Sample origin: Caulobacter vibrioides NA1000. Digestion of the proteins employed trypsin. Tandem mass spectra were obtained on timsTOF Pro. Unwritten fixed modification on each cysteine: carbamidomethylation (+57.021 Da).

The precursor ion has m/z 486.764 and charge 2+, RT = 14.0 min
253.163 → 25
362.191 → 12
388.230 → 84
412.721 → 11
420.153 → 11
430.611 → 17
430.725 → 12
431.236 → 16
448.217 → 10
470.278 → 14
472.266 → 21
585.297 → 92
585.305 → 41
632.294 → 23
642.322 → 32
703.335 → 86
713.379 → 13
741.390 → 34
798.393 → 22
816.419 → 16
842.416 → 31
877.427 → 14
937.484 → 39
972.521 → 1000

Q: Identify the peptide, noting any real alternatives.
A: LRAEDGVGR
Chance of being right: 99%

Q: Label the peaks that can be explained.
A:
388.230 → y4
632.294 → y6
703.335 → y7
470.278 → b4
585.297 → b5
642.322 → b6
741.390 → b7
842.416 → y8-NH3
253.163 → b2-NH3
362.191 → b7-H2O^2
972.521 → prec

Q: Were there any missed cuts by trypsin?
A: The sequence shows 1: after R2.